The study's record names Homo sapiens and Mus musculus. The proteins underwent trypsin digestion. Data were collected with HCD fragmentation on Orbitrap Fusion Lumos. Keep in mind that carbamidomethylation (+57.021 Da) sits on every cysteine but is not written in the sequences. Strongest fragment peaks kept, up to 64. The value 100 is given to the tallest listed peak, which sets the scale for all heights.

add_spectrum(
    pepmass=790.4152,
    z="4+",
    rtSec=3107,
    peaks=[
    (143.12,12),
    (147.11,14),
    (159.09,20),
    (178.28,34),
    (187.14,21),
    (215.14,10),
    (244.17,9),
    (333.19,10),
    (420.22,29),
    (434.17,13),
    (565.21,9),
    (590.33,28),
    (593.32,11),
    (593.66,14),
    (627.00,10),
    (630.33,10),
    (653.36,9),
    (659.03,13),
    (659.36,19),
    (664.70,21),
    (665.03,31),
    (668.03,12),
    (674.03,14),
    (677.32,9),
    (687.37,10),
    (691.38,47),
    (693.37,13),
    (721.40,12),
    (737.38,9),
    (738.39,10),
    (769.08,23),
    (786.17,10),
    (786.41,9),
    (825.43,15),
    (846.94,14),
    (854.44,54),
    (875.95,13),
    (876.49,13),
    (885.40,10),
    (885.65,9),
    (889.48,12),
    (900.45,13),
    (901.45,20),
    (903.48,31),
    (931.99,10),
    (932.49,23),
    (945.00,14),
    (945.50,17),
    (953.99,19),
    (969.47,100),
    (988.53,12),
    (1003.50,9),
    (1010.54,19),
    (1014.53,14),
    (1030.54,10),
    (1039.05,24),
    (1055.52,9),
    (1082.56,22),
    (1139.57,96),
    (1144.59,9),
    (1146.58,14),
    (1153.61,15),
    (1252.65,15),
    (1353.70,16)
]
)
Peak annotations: {"147.11": "y1", "159.09": "immonium W", "187.14": "int(LT-CO)", "215.14": "int(LT)", "333.19": "y2", "420.22": "y3", "590.33": "y5", "674.03": "b16+++", "691.38": "y6", "769.08": "b19+++", "786.17": "precursor-NH3++++", "786.41": "precursor-NH3++++ isotope", "846.94": "b13++", "854.44": "y7", "903.48": "b14++", "945.00": "b15-H2O++", "945.50": "b15-H2O++ isotope", "969.47": "y8", "1010.54": "b16++", "1030.54": "b17-NH3++", "1039.05": "b17++", "1082.56": "y9", "1139.57": "y10", "1144.59": "b19-NH3++", "1252.65": "y11", "1353.70": "y12"}
Proposed peptide: [+43.0058]-IWTDRPERPCKPLLTLGLDYTGISWK
Reliability: 0.30
Neutral mass: 3157.632 Da